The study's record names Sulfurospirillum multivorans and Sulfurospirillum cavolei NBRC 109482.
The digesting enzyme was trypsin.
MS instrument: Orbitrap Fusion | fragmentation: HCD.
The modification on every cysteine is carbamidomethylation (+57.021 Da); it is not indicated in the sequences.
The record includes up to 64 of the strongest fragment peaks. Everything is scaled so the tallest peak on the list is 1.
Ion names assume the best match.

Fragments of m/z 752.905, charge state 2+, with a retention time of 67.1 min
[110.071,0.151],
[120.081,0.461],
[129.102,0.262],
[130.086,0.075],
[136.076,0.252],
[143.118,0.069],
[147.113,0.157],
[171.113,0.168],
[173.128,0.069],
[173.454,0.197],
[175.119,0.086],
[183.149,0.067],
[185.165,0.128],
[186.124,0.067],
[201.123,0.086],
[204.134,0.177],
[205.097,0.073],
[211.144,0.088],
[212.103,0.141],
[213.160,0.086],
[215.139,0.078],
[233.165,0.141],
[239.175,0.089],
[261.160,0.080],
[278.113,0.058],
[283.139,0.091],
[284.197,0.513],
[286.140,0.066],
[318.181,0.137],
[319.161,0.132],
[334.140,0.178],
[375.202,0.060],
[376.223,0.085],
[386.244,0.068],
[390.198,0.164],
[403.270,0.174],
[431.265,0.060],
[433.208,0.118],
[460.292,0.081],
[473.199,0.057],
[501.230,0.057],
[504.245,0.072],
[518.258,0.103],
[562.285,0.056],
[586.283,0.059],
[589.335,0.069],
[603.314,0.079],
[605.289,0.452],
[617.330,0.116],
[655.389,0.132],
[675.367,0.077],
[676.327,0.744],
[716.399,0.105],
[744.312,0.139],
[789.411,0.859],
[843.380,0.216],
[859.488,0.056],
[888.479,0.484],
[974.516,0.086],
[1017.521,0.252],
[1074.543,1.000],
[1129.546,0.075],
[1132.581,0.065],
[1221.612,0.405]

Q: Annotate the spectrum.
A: 147.11 = y1; 204.13 = y2; 319.16 = y3; 390.20 = y4; 518.26 = y5; 605.29 = y6; 676.33 = y7; 789.41 = y8; 888.48 = y9; 1017.52 = y10; 1074.54 = y11; 1221.61 = y12; 171.11 = b2; 284.20 = b3; 431.27 = b4; 617.33 = b6; 716.40 = b7; 129.10 = y1-18; 130.09 = y1-17; 186.12 = y2-18; 501.23 = y5-17; 143.12 = a2; 403.27 = a4; 589.34 = a6; 185.17 = int. VI-28; 205.10 = int. FG; 213.16 = int. VI; 233.17 = int. LF-28; 261.16 = int. LF; 286.14 = int. GEV; 318.18 = int. GLF; 334.14 = int. FGE; 375.20 = int. GLFG; 433.21 = int. FGEV; 120.08 = immonium F

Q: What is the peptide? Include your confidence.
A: LGLFGEVIASQADGK (confidence 0.99)

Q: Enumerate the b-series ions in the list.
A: b2, b3, b4, b6 and b7.

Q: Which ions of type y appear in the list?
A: y1, y2, y3, y4, y5, y6, y7, y8, y9, y10, y11 and y12.